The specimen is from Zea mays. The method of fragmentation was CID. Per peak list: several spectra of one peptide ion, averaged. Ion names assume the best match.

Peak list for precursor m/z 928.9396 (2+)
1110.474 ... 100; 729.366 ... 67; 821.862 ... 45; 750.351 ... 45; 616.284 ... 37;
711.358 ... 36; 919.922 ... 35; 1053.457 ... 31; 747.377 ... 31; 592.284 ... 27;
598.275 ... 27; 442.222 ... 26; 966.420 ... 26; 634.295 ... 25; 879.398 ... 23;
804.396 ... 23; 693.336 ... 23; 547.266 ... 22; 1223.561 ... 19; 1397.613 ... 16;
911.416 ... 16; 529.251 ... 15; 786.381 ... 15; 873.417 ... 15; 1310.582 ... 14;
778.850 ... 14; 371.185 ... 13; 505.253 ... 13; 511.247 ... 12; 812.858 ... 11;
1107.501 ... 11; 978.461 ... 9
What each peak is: y4 505.253, y5 592.284, y6 693.336, y7 750.351, y8 879.398, y9 966.420, y10 1053.457, y11 1110.474, y12 1223.561, y13 1310.582, y14 1397.613, y17^2+ 821.862, b6 547.266, b7 634.295, b8 747.377, b9 804.396, b11 978.461, b12 1107.501, y17-H2O^2+ 812.858, b4-H2O 371.185, b5-H2O 442.222, b6-H2O 529.251, b7-H2O 616.284, b8-H2O 729.366, b9-H2O 786.381, b10-H2O 873.417, precursor-H2O^2+ 919.922
Possible identities:
1) TISSASSIGSSEGTSEQTK 99%
Modified residues: none
Formula: C73H125N21O35